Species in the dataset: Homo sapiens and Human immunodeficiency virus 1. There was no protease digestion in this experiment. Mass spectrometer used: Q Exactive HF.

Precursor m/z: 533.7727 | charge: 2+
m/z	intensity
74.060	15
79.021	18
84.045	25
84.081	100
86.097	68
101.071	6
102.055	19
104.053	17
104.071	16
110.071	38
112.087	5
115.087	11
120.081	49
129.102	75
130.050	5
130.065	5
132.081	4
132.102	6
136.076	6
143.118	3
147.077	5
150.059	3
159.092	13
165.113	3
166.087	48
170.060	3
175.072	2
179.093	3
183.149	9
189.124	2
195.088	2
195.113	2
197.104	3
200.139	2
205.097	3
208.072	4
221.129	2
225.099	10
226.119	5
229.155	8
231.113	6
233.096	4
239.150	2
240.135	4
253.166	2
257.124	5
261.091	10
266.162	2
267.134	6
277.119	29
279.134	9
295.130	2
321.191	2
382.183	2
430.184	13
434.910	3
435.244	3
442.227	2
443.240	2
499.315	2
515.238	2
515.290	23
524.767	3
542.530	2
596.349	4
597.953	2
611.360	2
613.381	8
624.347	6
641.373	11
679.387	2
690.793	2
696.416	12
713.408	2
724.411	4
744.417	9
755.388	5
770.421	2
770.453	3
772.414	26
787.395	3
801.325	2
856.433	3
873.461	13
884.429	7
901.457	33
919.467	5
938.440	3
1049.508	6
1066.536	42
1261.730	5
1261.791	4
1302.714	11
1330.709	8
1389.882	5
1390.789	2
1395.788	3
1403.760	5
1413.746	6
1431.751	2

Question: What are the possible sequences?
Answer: {"KAREGVMEF": "almost certain"}

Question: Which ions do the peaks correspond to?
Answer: 84.081 = immonium K-NH3, 120.081 = immonium F, 166.087 = y1, 1066.536 = parent, 901.457 = b8, 277.119 = y2-H2O, 772.414 = b7, 84.045 = immonium E-H2O, 102.055 = immonium E, 104.053 = immonium M, 873.461 = a8, 641.373 = b6, 744.417 = a7, 613.381 = a6, 884.429 = b8-NH3, 624.347 = b6-NH3, 112.087 = immonium R-NH3, 755.388 = b7-NH3, 938.440 = y8, 524.767 = parent-H2O(2+), 295.130 = y2, 200.139 = b2, 321.191 = b6(2+), 442.227 = b8-H2O(2+)

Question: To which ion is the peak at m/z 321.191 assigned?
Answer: The m/z 321.191 peak is b6(2+), meaning the first 6 residues (KAREGV), charge 2+.

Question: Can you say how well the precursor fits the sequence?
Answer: Calc. m/z 533.7711, error +2.9 ppm.

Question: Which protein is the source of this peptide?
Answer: NADH-ubiquinone oxidoreductase 75 kDa subunit, mitochondrial (NDUFS1, P28331, Homo sapiens), residues 111 to 119.